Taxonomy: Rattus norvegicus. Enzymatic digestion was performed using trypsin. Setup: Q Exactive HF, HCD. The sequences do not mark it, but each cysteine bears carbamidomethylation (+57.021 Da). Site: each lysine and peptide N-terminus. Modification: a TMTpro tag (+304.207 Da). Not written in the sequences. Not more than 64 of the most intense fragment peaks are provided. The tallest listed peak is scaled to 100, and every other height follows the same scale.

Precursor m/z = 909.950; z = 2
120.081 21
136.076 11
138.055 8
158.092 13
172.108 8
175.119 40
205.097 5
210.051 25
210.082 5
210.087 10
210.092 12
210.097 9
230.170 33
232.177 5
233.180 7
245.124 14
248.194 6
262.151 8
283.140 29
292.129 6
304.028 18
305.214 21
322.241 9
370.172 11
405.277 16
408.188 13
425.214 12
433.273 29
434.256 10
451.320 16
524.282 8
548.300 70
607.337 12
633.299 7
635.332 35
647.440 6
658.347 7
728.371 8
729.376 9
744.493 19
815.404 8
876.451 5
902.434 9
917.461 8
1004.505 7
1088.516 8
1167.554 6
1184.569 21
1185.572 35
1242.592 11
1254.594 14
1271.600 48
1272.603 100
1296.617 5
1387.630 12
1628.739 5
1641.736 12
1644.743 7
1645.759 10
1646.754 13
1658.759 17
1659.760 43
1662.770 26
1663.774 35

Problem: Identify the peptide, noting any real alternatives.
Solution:
1. QDSPGQSSGFVYSR (confidence 0.99)

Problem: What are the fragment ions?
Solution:
imm(F) 120.081
imm(Y) 136.076
y1-NH3 158.092
y1 175.119
int(GF) 205.097
y2-NH3 245.124
y2 262.151
int(PGQ) 283.140
int(SGF) 292.129
tag ion 305.214
int(SPGQ) 370.172
a1 405.277
y3-NH3 408.188
y3 425.214
b1 433.273
y4 524.282
b2 548.300
a3 607.337
b3 635.332
y6 728.371
y7 815.404
y8 902.434
b6 917.461
b7 1004.505
y11 1184.569
y12 1271.600

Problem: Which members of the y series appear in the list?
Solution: y1, y2, y3, y4, y6, y7, y8, y11 and y12.

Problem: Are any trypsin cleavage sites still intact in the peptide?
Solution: The peptide contains none.

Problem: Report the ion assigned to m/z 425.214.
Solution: The identity of the m/z 425.214 peak is y3: the last 3 residues (YSR), charge 1+.